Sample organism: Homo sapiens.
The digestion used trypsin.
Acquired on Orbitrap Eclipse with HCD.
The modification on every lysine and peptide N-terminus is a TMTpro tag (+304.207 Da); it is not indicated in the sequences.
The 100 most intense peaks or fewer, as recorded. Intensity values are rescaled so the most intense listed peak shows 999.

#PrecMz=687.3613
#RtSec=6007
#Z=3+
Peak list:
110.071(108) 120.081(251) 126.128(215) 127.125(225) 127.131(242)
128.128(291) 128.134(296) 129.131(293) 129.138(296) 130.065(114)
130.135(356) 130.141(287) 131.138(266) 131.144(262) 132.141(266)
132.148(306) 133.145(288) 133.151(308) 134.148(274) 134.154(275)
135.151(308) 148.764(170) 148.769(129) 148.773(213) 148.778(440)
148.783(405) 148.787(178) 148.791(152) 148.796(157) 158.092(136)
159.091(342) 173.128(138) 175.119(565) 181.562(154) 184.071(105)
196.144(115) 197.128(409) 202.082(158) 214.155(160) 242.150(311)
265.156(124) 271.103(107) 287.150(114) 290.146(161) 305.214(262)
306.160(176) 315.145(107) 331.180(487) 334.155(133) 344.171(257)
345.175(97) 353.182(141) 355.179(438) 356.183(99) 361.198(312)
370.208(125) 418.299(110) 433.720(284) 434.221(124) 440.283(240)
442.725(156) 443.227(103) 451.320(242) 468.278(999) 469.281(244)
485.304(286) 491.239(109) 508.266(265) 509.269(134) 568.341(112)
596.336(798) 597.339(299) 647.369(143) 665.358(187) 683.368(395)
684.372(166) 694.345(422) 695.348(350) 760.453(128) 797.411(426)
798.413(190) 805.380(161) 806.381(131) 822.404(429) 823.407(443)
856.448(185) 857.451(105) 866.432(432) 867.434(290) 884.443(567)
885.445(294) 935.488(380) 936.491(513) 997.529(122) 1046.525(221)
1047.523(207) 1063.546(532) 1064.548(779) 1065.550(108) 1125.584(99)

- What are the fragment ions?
  175.119 is y1 +R | 361.198 is y2 +W | 508.266 is y3 +F | 694.345 is y4 +W | 822.404 is y5 +Q | 935.488 is y6 +I | 1063.546 is y7 +Q | 468.278 is b1 +Y | 596.336 is b2 +Q | 683.368 is b3 +S | 797.411 is b4 +N | 884.443 is b5 +S | 997.529 is b6 +I | 1125.584 is b7 +Q | 158.092 is y1-17 | 344.171 is y2-17 | 491.239 is y3-17 | 805.380 is y5-17 | 1046.525 is y7-17 | 665.358 is b3-18 | 866.432 is b5-18 | 440.283 is a1 | 568.341 is a2 | 856.448 is a5 | 184.071 is internal SN-18 | 202.082 is internal SN | 214.155 is internal IQ-28 | 242.150 is internal IQ | 287.150 is internal QW-28 | 306.160 is internal WF-28 | 315.145 is internal QW | 334.155 is internal WF | 370.208 is internal QIQ | 443.227 is internal NSIQ | 120.081 is imm. F | 159.091 is imm. W | 305.214 is intact tag | 126.128 is tag reporter | 127.125 is tag reporter | 127.131 is tag reporter | 128.128 is tag reporter | 128.134 is tag reporter | 129.131 is tag reporter | 129.138 is tag reporter | 130.135 is tag reporter | 130.141 is tag reporter | 131.138 is tag reporter | 131.144 is tag reporter | 132.141 is tag reporter | 132.148 is tag reporter | 133.145 is tag reporter | 133.151 is tag reporter | 134.148 is tag reporter | 134.154 is tag reporter | 135.151 is tag reporter | 345.175 is y2-17 13C | 469.281 is b1 13C | 509.269 is y3 13C | 597.339 is b2 13C | 684.372 is b3 13C | 695.348 is y4 13C | 798.413 is b4 13C | 806.381 is y5-17 13C | 823.407 is y5 13C | 857.451 is a5 13C | 867.434 is b5-18 13C | 885.445 is b5 13C | 1047.523 is y7-17 13C

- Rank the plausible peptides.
  YQSNSIQIQWFWR (almost certain)